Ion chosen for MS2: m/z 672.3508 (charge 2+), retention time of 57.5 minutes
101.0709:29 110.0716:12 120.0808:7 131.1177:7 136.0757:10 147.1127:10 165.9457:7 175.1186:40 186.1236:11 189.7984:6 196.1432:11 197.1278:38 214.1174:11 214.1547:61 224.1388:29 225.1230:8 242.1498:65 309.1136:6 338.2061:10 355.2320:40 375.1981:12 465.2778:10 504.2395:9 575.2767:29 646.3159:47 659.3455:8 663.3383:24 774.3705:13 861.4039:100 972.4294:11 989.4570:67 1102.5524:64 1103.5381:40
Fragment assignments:
* 175.1186 = y1
* 375.1981 = y3
* 504.2395 = y4
* 575.2767 = y5
* 646.3159 = y6
* 774.3705 = y7
* 861.4039 = y8
* 989.4570 = y9
* 1102.5524 = y10
* 242.1498 = b2
* 355.2320 = b3
* 972.4294 = y9-17
* 224.1388 = b2-18
* 225.1230 = b2-17
* 338.2061 = b3-17
* 465.2778 = b4-18
* 101.0709 = a1
* 214.1547 = a2
* 663.3383 = prec-18^2+
Top hit: QLLQSQAAEAER
Confidence in the match: 99%
PTMs: none
Molecular formula: C55H94N18O21
Theoretical neutral mass: 1342.6841 Da
Error: +2.2 ppm
Explained intensity: 78%
Bond coverage: 9 of 11
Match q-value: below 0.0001
From protein: Adenomatous polyposis coli protein (Apc, Q61315)
Location: 231-242
Protein's organism: Mus musculus

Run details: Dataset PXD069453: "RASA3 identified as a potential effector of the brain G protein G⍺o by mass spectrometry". Sample source (organism): Mus musculus. The digest was prepared with trypsin. Spectrometer: Q Exactive Plus.